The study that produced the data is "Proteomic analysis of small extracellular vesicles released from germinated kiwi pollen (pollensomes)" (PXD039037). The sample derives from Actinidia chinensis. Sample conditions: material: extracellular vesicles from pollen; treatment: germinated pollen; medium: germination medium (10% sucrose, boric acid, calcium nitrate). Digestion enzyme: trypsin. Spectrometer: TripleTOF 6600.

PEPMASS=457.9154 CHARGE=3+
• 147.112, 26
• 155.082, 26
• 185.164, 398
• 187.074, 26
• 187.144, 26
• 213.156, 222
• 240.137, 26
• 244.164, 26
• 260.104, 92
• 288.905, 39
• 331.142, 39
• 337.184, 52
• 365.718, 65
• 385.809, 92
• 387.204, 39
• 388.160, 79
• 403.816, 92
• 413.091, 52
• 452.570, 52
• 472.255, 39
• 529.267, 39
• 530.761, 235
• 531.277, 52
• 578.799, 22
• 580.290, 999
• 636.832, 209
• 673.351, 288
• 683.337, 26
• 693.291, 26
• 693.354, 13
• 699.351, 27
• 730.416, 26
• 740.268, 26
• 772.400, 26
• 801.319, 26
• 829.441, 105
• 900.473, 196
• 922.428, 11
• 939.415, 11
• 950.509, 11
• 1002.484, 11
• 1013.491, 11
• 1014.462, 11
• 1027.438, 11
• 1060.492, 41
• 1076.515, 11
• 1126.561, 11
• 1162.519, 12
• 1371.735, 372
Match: VLVC[Carbamidomethyl]AGVPEKGDK
Est. probability: 99%
Molecular formula: C59H102N16O19S
Theoretical neutral mass: 1370.7228 Da
Explained intensity: 69%
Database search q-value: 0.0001
Source protein: Alanine--tRNA ligase (CEY00_Acc20442, A0A2R6Q9L5)
Residues: 883-895
Taxon: Actinidia chinensis
What each peak is: y1 +K (147.11), y6 (673.35), y6(2+) (337.18), y8 +GV (829.44), y9 +A (900.47), y10 +C[Carbamidomethyl] (1060.49), y10(2+) (530.76), y11(2+) +V (580.29), y12(2+) +L (636.83), b2 +VL (213.16), b4 +VC[Carbamidomethyl] (472.26), a2 (185.16), internal VC[Carbamidomethyl] (260.10), internal VC[Carbamidomethyl]A (331.14), internal VC[Carbamidomethyl]AG (388.16)